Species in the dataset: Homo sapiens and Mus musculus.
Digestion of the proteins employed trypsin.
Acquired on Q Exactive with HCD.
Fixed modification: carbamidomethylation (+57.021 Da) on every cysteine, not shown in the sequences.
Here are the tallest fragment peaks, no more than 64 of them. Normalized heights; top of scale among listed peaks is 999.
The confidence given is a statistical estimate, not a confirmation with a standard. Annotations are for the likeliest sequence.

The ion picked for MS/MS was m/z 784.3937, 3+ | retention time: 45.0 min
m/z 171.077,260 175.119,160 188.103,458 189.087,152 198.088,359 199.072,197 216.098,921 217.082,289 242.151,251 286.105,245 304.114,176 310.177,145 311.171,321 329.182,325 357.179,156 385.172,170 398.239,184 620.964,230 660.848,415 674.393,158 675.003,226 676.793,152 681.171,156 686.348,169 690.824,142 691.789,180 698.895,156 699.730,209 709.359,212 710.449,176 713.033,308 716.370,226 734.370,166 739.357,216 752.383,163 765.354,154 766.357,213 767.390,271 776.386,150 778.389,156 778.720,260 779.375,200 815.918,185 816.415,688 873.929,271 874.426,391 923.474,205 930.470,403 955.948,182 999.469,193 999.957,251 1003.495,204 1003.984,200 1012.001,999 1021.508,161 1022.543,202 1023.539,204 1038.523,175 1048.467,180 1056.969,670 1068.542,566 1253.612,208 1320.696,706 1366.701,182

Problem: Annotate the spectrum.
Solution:
| m/z | ion |
|---|---|
| 1012.001 | y17²⁺ |
| 216.098 | b2 |
| 816.415 | y14²⁺ |
| 1068.542 | y18²⁺ |
| 188.103 | a2 |
| 930.470 | y16²⁺ |
| 874.426 | y15²⁺+i |
| 198.088 | b2-H2O |
| 329.182 | b3 |
| 311.171 | b3-H2O |
| 873.929 | y15²⁺ |
| 778.720 | precursor-NH3³⁺ |
| 242.151 | QL internal |
| 675.003 | y17³⁺ |
| 1253.612 | y11 |
| 1003.495 | y17-NH3²⁺ |
| 779.375 | b13²⁺ |
| 199.072 | b2-NH3 |
| 955.948 | b17-H2O²⁺ |
| 1366.701 | y12 |
| 1038.523 | y9 |
| 1021.508 | b18²⁺ |
| 778.389 | precursor-H2O³⁺ |
| 310.177 | y2 |

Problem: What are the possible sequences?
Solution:
* NTIYLDHQLSQDEGRGTLYK - near certain, 99%